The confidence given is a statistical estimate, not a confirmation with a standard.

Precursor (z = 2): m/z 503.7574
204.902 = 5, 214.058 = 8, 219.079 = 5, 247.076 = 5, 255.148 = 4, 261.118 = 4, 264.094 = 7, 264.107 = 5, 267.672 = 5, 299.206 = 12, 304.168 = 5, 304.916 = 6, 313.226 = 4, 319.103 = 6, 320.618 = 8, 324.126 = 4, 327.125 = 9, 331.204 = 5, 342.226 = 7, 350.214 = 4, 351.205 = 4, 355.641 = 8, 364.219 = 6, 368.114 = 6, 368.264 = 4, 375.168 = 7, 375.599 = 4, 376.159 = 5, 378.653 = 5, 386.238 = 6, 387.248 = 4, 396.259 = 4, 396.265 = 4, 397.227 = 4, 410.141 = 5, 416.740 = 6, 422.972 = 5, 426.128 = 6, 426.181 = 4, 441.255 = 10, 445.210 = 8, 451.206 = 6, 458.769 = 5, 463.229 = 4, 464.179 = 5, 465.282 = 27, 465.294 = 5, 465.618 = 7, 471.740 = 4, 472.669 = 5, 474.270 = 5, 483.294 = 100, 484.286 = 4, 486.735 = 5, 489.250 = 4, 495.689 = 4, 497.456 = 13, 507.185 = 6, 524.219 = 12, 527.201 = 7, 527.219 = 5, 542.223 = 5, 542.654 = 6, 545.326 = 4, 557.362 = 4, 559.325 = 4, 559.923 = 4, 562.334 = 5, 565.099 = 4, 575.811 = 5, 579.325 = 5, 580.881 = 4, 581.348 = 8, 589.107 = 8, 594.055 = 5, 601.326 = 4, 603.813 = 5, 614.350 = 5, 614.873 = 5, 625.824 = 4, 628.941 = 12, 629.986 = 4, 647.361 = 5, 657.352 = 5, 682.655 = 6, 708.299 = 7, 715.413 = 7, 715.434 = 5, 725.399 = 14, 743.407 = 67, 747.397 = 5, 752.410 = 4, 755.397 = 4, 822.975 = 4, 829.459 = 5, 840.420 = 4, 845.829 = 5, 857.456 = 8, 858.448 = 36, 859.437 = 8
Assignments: 524.219 [y(4)], 708.299 [y(6) +PS], 299.206 [b(3) +KGL], 396.259 [b(4) +P], 483.294 [b(5) +S], 743.407 [b(7) +PY], 857.456 [b(8) +N], 247.076 [y(2)-NH3], 410.141 [y(3)-NH3], 507.185 [y(4)-NH3], 465.282 [b(5)-H2O], 562.334 [b(6)-H2O], 725.399 [b(7)-H2O], 840.420 [b(8)-NH3], 368.264 [a(4)], 715.413 [a(7)], 829.459 [a(8)], 375.168 [int(PYN)], 445.210 [int(PSPY)]
Peptide call: KGLPSPYNM [99%]
Modifications: none; Share of listed intensity explained: 40%; Cleavages seen: 5 of 8

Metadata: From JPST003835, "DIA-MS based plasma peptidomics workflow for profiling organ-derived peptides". Origin (species): Mus musculus. The sample: material: plasma; extract: endogenous peptide extract. Enzyme: none (no digestion step). Acquisition was done on timsTOF HT.